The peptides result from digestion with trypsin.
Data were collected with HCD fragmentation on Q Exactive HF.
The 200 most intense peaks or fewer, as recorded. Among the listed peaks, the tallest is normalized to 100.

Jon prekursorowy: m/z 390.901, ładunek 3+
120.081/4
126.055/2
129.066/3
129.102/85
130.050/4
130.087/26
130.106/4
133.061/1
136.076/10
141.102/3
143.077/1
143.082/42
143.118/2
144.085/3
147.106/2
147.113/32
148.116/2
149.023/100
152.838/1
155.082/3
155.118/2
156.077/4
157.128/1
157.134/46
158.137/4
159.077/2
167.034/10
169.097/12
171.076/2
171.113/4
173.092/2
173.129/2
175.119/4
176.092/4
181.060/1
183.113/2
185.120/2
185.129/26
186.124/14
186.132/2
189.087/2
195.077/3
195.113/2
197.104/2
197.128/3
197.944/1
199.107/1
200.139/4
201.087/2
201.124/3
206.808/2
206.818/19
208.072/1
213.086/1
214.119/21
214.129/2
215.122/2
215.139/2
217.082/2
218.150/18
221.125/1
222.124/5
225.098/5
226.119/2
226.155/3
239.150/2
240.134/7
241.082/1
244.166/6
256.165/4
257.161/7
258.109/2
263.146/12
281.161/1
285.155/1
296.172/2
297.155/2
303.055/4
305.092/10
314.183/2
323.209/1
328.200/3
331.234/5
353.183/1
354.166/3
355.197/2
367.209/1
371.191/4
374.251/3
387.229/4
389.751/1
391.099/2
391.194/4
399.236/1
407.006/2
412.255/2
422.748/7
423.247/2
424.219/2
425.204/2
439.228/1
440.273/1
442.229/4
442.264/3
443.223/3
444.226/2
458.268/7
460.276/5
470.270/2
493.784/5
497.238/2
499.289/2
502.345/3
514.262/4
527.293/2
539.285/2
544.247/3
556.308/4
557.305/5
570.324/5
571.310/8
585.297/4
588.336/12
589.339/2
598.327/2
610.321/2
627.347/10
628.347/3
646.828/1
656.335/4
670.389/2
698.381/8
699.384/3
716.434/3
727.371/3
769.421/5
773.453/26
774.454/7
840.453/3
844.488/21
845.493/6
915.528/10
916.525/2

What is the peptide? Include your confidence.
LAAAAGKQELAK, very high

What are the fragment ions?
mz,ion
129.102,y1-H2O
130.087,y1-NH3
130.106,y1-H2O M+1
147.113,y1
148.116,y1 M+1
157.134,a2
158.137,a2 M+1
185.129,b2
186.132,b2 M+1
200.139,y2-H2O
201.124,y2-NH3
214.119,int. AAA
215.122,int. AAA M+1
218.150,y2
256.165,b3
257.161,int. AGK
285.155,int. AAAA
314.183,int. GKQ
328.200,int. AAGK
331.234,y3
353.183,int. QEL-H2O
371.191,int. QEL
387.229,y7^2
422.748,y8^2
423.247,y8^2 M+1
442.229,int. QELA
442.264,y4-H2O
443.223,int. GKQE
444.226,int. GKQE M+1
458.268,y9^2
460.276,y4
493.784,y10^2
499.289,int. KQEL
570.324,y5-H2O
571.310,y5-NH3
588.336,y5
589.339,y5 M+1
716.434,y6
773.453,y7
774.454,y7 M+1
840.453,b9
844.488,y8
845.493,y8 M+1
915.528,y9
916.525,y9 M+1

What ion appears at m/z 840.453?
m/z 840.453 corresponds to b9, i.e. the first 9 residues (LAAAAGKQE), charge 1+.